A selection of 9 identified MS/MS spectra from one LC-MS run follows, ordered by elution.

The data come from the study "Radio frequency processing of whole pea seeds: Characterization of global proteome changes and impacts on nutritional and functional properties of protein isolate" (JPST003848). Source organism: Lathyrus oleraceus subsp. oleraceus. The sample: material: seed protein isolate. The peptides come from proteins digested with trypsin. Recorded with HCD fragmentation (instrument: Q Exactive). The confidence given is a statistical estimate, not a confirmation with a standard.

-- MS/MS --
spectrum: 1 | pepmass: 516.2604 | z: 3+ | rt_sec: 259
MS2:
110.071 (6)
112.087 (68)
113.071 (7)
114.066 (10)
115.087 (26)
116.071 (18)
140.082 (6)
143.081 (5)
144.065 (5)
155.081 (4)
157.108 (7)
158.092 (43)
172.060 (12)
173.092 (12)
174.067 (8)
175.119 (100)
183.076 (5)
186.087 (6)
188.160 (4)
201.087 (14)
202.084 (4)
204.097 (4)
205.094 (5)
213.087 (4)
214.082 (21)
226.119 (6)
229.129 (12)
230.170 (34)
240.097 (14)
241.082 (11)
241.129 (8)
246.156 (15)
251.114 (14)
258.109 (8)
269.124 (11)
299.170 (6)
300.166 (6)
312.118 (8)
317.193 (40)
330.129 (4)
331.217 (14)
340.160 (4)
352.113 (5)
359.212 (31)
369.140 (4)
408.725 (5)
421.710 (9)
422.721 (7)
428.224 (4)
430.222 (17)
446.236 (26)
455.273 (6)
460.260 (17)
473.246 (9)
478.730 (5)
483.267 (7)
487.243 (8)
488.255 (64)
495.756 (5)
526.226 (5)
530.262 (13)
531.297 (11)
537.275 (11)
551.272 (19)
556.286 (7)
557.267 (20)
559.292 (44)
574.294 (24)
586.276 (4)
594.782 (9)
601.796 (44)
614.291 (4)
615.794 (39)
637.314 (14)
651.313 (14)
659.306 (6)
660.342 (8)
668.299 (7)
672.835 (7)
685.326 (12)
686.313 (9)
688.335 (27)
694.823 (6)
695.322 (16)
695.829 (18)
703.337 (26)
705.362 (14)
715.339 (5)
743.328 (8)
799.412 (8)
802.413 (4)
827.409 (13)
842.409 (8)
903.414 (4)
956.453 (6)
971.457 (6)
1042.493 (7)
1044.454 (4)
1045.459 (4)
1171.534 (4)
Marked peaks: 175.119 [y1], 246.156 [y2], 317.193 [y3], 446.236 [y4], 574.294 [y5], 703.337 [y6], 430.222 [y7^2], 530.262 [y9^2], 594.782 [y10^2], 359.212 [b1], 488.255 [b2], 559.292 [b3], 688.335 [b4], 422.721 [b5^2], 487.243 [b6^2], 551.272 [b7^2], 615.794 [b8^2], 651.313 [b9^2], 157.108 [y1-H2O], 158.092 [y1-NH3], 229.129 [y2-NH3], 300.166 [y3-NH3], 428.224 [y4-H2O], 556.286 [y5-H2O], 557.267 [y5-NH3], 685.326 [y6-H2O], 686.313 [y6-NH3], 842.409 [y7-NH3], 421.710 [y7-NH3^2], 971.457 [y8-NH3], 1042.493 [y9-NH3], 1171.534 [y10-NH3], 586.276 [y10-NH3^2], 827.409 [b5-NH3], 956.453 [b6-NH3], 478.730 [b6-NH3^2], 331.217 [a1], 460.260 [a2], 531.297 [a3], 660.342 [a4], 115.087 [internal-AA-CO], 143.081 [internal-AA], 173.092 [internal-EA-CO], 183.076 [internal-EA-H2O], 201.087 [internal-EA], 240.097 [internal-EQ-H2O], 258.109 [internal-EQ], 312.118 [internal-EAE-H2O], 330.129 [internal-EAE], 112.087 [imm R-NH3], 230.170 [intact tag]
Proposed peptide: (+229.16)-EEAEREQEAAR, confident, 99%
Mods: a TMT 6/10/11-plex tag on the N-terminus
Molecular formula: C59[13C]4H104N19[15N]O25
Share of listed intensity explained: 70%
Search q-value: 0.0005
Protein match: Cupin type-1 domain-containing protein (KIW84_024656, A0A9D5BCZ9)
Observed mass: 1545.759 Da
Order not shown by the fragments: none

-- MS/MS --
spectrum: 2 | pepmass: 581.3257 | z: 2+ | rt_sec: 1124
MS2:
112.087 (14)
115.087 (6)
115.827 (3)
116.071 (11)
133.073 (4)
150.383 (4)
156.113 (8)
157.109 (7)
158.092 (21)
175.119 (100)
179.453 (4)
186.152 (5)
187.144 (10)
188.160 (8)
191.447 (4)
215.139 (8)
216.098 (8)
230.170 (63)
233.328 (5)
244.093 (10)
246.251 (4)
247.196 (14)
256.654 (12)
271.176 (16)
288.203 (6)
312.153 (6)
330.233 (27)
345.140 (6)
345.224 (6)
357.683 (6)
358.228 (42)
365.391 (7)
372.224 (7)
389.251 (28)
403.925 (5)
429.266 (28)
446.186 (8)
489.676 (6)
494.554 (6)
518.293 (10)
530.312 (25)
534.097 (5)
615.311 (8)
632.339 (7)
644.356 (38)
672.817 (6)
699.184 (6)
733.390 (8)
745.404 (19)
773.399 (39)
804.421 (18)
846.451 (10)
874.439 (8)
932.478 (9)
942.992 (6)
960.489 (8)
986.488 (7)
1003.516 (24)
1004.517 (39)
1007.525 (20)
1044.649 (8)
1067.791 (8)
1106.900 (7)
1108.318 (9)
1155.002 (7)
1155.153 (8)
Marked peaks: 175.119 [y1], 288.203 [y2], 389.251 [y3], 518.293 [y4], 632.339 [y5], 733.390 [y6], 804.421 [y7], 358.228 [b1], 429.266 [b2], 530.312 [b3], 644.356 [b4], 773.399 [b5], 874.439 [b6], 157.109 [y1-H2O], 158.092 [y1-NH3], 271.176 [y2-NH3], 372.224 [y3-NH3], 615.311 [y5-NH3], 330.233 [a1], 745.404 [a5], 846.451 [a6], 187.144 [internal-TL-CO], 215.139 [internal-TL], 216.098 [internal-TN], 244.093 [internal-NE], 345.140 [internal-TNE], 446.186 [internal-TNET], 112.087 [imm R-NH3], 230.170 [intact tag]
Proposed peptide: (+229.16)-QATNETLR, confident, 99%
Mods: a TMT 6/10/11-plex tag on the N-terminus
Molecular formula: C45[13C]4H85N14[15N]O17
Share of listed intensity explained: 66%
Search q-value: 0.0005
Observed mass: 1160.637 Da
Order not shown by the fragments: none

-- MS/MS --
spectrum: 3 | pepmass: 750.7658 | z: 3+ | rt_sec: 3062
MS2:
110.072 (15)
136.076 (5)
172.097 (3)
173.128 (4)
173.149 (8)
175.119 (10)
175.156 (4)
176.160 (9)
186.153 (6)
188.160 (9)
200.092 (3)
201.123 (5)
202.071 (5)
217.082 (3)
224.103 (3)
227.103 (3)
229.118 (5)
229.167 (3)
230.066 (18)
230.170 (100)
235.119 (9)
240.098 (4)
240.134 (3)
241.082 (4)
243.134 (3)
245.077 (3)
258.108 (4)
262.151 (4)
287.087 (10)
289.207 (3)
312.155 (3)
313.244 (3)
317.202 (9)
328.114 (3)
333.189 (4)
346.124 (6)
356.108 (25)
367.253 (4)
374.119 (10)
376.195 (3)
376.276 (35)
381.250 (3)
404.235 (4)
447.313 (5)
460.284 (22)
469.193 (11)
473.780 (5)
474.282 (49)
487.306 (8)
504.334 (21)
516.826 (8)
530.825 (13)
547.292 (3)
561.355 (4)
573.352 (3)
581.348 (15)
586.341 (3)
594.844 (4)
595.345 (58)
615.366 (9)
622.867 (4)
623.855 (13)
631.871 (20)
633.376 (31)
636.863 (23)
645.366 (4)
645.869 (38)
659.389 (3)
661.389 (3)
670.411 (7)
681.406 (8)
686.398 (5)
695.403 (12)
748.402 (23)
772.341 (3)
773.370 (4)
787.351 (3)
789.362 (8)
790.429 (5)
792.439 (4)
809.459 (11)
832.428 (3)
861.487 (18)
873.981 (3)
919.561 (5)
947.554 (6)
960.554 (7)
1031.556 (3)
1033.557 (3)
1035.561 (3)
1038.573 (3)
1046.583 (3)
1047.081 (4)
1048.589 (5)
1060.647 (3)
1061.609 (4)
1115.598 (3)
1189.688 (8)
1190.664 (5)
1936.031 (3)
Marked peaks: 376.276 [y1], 504.334 [y2], 633.376 [y3], 748.402 [y4], 861.487 [y5], 960.554 [y6], 1061.609 [y7], 645.366 [y13^3], 317.202 [b1], 404.235 [b2], 381.250 [b3^2], 947.554 [b5], 474.282 [b5^2], 1060.647 [b6], 530.825 [b6^2], 1189.688 [b7], 595.345 [b7^2], 645.869 [b8^2], 695.403 [b9^2], 809.459 [b11^2], 873.981 [b12^2], 487.306 [y2-NH3], 615.366 [y3-H2O], 586.341 [b7-H2O^2], 636.863 [b8-H2O^2], 686.398 [b9-H2O^2], 289.207 [a1], 919.561 [a5], 173.128 [internal-TV-CO], 201.123 [internal-TV], 217.082 [internal-DE-CO], 229.118 [internal-LD], 240.098 [internal-EQ-H2O], 243.134 [internal-EL], 245.077 [internal-DE], 258.108 [internal-EQ], 230.170 [intact tag]
Proposed peptide: (+229.16)-SSK(+229.16)GELETVLDEQK(+229.16), confident, 99%
Mods: a TMT 6/10/11-plex tag on the N-terminus, a TMT 6/10/11-plex tag on K3 and a TMT 6/10/11-plex tag on K14
Molecular formula: C89[13C]12H171N20[15N]3O33
Share of listed intensity explained: 58%
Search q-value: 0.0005
Protein match: p54 protein (p54, O49927)
Observed mass: 2249.276 Da
Order not shown by the fragments: G4-E5

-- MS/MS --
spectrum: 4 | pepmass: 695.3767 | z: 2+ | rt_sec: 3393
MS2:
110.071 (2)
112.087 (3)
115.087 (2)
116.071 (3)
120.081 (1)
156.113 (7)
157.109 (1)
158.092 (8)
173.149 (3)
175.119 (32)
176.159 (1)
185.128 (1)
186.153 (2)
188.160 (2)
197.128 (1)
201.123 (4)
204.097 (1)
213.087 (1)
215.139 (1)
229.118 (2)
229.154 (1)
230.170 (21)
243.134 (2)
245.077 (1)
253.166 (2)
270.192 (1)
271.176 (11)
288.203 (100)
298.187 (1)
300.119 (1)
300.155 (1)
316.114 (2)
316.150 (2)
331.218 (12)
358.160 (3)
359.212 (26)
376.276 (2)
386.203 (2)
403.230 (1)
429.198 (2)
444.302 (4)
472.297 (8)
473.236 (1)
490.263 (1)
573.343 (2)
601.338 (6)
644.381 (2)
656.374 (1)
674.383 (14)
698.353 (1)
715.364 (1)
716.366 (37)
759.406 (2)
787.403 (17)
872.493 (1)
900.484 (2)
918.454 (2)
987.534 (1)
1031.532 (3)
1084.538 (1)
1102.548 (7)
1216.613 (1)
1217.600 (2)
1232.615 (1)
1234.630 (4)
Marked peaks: 175.119 [y1], 288.203 [y2], 403.230 [y3], 490.263 [y4], 674.383 [y6], 918.454 [y8], 1031.532 [y9], 359.212 [b1], 472.297 [b2], 601.338 [b3], 716.366 [b4], 787.403 [b5], 900.484 [b6], 1102.548 [b8], 157.109 [y1-H2O], 158.092 [y1-NH3], 270.192 [y2-H2O], 271.176 [y2-NH3], 386.203 [y3-NH3], 473.236 [y4-NH3], 656.374 [y6-H2O], 698.353 [b4-H2O], 1084.538 [b8-H2O], 331.218 [a1], 444.302 [a2], 573.343 [a3], 759.406 [a5], 872.493 [a6], 185.128 [internal-AI], 201.123 [internal-IS], 215.139 [internal-IE-CO], 229.118 [internal-DL], 243.134 [internal-IE], 245.077 [internal-ED], 300.155 [internal-DAI], 316.114 [internal-EDA], 316.150 [internal-ISD], 358.160 [internal-IED], 429.198 [internal-IEDA], 112.087 [imm R-NH3], 230.170 [intact tag]
Proposed peptide: (+229.16)-EIEDAISDLR, confident, 99%
Mods: a TMT 6/10/11-plex tag on the N-terminus
Molecular formula: C56[13C]4H101N14[15N]O22
Share of listed intensity explained: 88%
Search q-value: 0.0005
Protein match: Heat shock 70 kDa protein, mitochondrial (KIW84_015644, A0A9D5H182)
Observed mass: 1388.739 Da
Order not shown by the fragments: none

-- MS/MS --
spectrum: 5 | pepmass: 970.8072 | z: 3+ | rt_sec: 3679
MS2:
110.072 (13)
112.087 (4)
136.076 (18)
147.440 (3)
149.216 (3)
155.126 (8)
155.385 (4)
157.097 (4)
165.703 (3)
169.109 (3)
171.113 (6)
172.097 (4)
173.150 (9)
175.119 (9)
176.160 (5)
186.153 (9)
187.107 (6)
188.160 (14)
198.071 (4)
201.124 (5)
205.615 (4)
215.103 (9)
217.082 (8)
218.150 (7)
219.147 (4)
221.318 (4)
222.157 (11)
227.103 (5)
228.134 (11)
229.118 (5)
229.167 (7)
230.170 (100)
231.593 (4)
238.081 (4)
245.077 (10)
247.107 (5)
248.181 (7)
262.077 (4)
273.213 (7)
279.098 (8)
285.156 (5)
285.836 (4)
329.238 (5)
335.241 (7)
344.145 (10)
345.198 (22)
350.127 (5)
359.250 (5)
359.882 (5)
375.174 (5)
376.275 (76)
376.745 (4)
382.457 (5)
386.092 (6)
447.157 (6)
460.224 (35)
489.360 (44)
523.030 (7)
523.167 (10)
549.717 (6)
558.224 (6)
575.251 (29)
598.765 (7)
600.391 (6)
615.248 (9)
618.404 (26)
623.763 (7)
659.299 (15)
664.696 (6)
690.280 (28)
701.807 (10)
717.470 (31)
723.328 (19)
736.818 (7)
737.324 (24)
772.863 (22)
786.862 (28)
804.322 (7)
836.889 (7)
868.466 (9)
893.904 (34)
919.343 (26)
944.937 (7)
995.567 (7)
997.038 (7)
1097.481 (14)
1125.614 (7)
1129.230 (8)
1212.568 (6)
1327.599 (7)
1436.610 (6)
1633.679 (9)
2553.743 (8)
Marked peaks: 376.275 [y1], 489.360 [y2], 618.404 [y3], 717.470 [y4], 995.567 [y6], 345.198 [b1], 460.224 [b2], 575.251 [b3], 690.280 [b4], 804.322 [b5], 919.343 [b6], 623.763 [b10^2], 701.807 [b12^2], 737.324 [b13^2], 786.862 [b14^2], 893.904 [b16^2], 1097.481 [b19^2], 359.250 [y1-NH3], 600.391 [y3-H2O], 558.224 [b8-NH3^2], 615.248 [b10-NH3^2], 157.097 [internal-GV], 171.113 [internal-AV], 187.107 [internal-VD-CO], 201.124 [internal-VE-CO], 215.103 [internal-VD], 217.082 [internal-DE-CO], 228.134 [internal-VGA], 229.118 [internal-VE], 245.077 [internal-DE], 279.098 [internal-YD], 285.156 [internal-GVGA], 344.145 [internal-VDE], 523.167 [internal-DEYD], 112.087 [imm R-NH3], 136.076 [imm Y], 230.170 [intact tag]
Proposed peptide: (+229.16)-DDDDNDRGGGVGAVVDEYDVELK(+229.16), confident, 99%
Mods: a TMT 6/10/11-plex tag on the N-terminus and a TMT 6/10/11-plex tag on K23
Molecular formula: C116[13C]8H194N30[15N]2O48
Share of listed intensity explained: 64%
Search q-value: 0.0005
Observed mass: 2909.400 Da
Order not shown by the fragments: R7-G10, V11-G12, V15-D16, Y18-D19

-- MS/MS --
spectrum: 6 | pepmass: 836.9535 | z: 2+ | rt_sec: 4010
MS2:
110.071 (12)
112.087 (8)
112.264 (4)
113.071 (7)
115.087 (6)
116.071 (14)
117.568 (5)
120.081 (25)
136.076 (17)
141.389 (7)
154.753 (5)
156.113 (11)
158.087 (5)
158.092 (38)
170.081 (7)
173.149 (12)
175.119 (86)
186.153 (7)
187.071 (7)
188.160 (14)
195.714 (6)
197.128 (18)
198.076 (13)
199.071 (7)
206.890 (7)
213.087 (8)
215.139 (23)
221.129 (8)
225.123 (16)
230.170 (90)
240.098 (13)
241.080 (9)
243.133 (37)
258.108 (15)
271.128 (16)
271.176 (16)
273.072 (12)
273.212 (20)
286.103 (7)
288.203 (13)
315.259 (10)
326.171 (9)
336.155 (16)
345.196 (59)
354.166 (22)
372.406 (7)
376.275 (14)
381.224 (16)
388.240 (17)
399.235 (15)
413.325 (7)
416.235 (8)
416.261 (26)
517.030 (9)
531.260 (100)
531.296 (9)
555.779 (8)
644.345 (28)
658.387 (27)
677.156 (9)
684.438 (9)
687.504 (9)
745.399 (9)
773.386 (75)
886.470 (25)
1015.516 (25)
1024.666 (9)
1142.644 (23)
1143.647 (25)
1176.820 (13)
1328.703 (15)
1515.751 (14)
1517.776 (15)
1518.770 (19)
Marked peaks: 175.119 [y1], 288.203 [y2], 416.261 [y3], 658.387 [y5], 1142.644 [y9], 1328.703 [y11], 345.196 [b1], 416.235 [b2], 531.260 [b3], 644.345 [b4], 773.386 [b5], 886.470 [b6], 1015.516 [b7], 158.092 [y1-NH3], 271.176 [y2-NH3], 399.235 [y3-NH3], 388.240 [a2], 187.071 [internal-AD], 215.139 [internal-IE-CO], 225.123 [internal-IE-H2O], 240.098 [internal-EQ-H2O], 243.133 [internal-IE], 258.108 [internal-EQ], 112.087 [imm R-NH3], 230.170 [intact tag], 1143.647 [y9 13C]
Proposed peptide: (+229.16)-DADIEIELEQLR, confident, 99%
Mods: a TMT 6/10/11-plex tag on the N-terminus
Molecular formula: C69[13C]4H122N17[15N]O26
Share of listed intensity explained: 61%
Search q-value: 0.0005
Protein match: Membrane-associated protein VIPP1, chloroplastic (VIPP1, Q03943)
Observed mass: 1671.892 Da
Order not shown by the fragments: L8-E9

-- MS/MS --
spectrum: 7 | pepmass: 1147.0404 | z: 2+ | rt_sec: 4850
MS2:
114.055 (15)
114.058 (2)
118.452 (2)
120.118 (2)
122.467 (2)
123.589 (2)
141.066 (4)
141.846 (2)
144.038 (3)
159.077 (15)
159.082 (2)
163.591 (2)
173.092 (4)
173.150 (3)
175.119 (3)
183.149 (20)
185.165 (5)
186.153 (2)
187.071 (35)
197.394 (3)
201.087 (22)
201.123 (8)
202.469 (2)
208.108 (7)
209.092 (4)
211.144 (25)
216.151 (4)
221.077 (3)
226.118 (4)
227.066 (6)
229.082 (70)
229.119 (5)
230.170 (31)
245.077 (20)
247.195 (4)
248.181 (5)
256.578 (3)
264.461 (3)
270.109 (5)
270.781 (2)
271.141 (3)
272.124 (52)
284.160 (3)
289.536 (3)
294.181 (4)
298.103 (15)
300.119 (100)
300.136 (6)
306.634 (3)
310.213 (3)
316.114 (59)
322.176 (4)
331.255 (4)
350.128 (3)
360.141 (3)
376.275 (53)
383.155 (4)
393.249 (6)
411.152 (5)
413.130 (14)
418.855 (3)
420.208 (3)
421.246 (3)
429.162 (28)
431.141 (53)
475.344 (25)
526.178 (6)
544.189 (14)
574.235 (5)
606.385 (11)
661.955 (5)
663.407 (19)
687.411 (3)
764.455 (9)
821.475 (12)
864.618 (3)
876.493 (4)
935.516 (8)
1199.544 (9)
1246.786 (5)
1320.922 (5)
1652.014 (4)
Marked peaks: 376.275 [y1], 475.344 [y2], 606.385 [y3], 663.407 [y4], 764.455 [y5], 821.475 [y6], 935.516 [y7], 1199.544 [y9], 114.055 [b1], 229.082 [b2], 300.119 [b3], 429.162 [b4], 544.189 [b5], 411.152 [b4-H2O], 526.178 [b5-H2O], 201.087 [a2], 272.124 [a3], 141.066 [internal-GT-H2O], 159.077 [internal-GT], 183.149 [internal-PL-CO], 187.071 [internal-DA], 201.123 [internal-DI-CO], 211.144 [internal-PL], 226.118 [internal-QP], 227.066 [internal-ED-H2O], 229.119 [internal-DI], 245.077 [internal-ED], 298.103 [internal-DAE-H2O], 310.213 [internal-PLV], 316.114 [internal-DAE], 431.141 [internal-DAED], 574.235 [internal-PLVC[+45.9877]D], 230.170 [intact tag]
Proposed peptide: [+42.0106]-ADAEDIQPLVC[+45.9877]DNGTGMVK[+229.1629], probable, 90%
Observed mass: 2292.066 Da

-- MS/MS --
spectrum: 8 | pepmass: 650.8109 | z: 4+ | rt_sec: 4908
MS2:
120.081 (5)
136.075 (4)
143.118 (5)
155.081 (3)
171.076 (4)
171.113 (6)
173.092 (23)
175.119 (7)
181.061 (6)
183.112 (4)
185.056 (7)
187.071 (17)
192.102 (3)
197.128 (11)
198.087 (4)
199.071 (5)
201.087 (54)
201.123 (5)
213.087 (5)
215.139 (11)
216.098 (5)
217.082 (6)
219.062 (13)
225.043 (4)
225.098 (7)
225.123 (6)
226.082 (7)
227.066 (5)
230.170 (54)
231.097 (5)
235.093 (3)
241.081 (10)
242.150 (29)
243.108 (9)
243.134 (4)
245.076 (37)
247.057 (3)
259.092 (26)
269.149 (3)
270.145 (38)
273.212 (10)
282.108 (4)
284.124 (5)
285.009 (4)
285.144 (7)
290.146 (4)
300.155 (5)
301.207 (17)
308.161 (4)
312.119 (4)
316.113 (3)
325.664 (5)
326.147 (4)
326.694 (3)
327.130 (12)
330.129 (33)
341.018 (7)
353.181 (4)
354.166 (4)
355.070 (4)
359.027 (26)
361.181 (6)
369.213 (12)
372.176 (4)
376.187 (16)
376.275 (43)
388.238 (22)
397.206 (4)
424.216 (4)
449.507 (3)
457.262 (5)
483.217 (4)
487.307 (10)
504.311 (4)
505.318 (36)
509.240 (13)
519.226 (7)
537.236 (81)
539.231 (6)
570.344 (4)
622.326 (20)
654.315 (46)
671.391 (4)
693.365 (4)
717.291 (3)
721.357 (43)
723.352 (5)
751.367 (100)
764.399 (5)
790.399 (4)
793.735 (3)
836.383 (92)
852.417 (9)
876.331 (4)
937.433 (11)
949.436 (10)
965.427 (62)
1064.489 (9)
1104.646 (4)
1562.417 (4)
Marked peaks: 376.275 [y1], 505.318 [y2], 654.315 [y3], 751.367 [y4], 376.187 [y4^2], 852.417 [y5], 301.207 [b1], 388.238 [b2], 537.236 [b3], 721.357 [b5], 836.383 [b6], 965.427 [b7], 1064.489 [b8], 487.307 [y2-H2O], 949.436 [y6-NH3], 519.226 [b3-H2O], 273.212 [a1], 509.240 [a3], 693.365 [a5], 937.433 [a7], 143.118 [internal-VA-CO], 171.113 [internal-VA], 173.092 [internal-AE-CO], 187.071 [internal-AD], 198.087 [internal-NT-H2O], 201.087 [internal-AE], 215.139 [internal-EI-CO], 216.098 [internal-NT], 217.082 [internal-DE-CO], 219.062 [internal-PC[+45.9877]-CO], 225.123 [internal-EI-H2O], 227.066 [internal-DE-H2O], 231.097 [internal-EE-CO], 241.081 [internal-EE-H2O], 242.150 [internal-IQ], 243.108 [internal-QN], 243.134 [internal-EI], 245.076 [internal-DE], 247.057 [internal-PC[+45.9877]], 259.092 [internal-EE], 300.155 [internal-LAD], 312.119 [internal-AEE-H2O], 316.113 [internal-ADE], 330.129 [internal-AEE], 354.166 [internal-EEI-H2O], 372.176 [internal-EEI], 230.170 [intact tag]
Proposed peptide: [+229.1629]-ASC[+45.9877]LADEVAEEIQNTPC[+45.9877]EK[+229.1629], probable, 90%
Protein match: Uncharacterized GPI-anchored protein At5g19230-like domain-containing protein (KIW84_030485, A0A9D4XPV0)
Observed mass: 2599.214 Da

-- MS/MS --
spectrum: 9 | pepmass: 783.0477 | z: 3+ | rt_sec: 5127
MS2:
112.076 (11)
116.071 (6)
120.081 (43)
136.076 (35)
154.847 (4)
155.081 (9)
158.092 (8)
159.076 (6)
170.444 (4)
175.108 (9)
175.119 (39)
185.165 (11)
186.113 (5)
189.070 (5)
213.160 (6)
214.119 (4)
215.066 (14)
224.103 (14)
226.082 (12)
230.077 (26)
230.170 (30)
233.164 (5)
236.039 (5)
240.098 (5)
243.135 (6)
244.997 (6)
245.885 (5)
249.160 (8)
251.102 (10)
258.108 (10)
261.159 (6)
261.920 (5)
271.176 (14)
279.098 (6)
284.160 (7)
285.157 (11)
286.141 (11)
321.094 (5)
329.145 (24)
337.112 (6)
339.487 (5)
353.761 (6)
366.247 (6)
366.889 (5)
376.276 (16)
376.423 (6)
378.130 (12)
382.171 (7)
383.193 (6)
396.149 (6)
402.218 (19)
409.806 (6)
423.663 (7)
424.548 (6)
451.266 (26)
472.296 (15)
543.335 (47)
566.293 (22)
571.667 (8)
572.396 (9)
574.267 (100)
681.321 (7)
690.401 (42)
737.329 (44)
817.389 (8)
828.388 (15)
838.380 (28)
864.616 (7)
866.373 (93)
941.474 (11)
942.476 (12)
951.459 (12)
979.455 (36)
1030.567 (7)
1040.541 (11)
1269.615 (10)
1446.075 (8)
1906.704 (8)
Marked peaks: 175.119 [y1], 451.266 [y3], 566.293 [y4], 681.321 [y5], 828.388 [y6], 941.474 [y7], 1040.541 [y8], 1269.615 [y10], 402.218 [b2], 574.267 [b4], 737.329 [b5], 866.373 [b6], 979.455 [b7], 158.092 [y1-NH3], 271.176 [y2-NH3], 838.380 [a6], 951.459 [a7], 185.165 [internal-LV-CO], 213.160 [internal-LV], 214.119 [internal-VN], 230.077 [internal-ND], 233.164 [internal-IF-CO], 243.135 [internal-EL], 251.102 [internal-DY-CO], 261.159 [internal-IF], 279.098 [internal-DY], 329.145 [internal-VND], 378.130 [internal-FDD], 120.081 [imm F], 136.076 [imm Y], 230.170 [intact tag], 942.476 [y7 13C]
Proposed peptide: (+229.16)-GDGDYELVNDVIFDDYLR, confident, 99%
Mods: a TMT 6/10/11-plex tag on the N-terminus
Molecular formula: C102[13C]4H156N23[15N]O36
Share of listed intensity explained: 63%
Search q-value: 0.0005
Protein match: Malate dehydrogenase [NADP], chloroplastic (P21528)
Observed mass: 2346.121 Da
Order not shown by the fragments: G1-D2, G3-D4, N9-D10, Y16-L17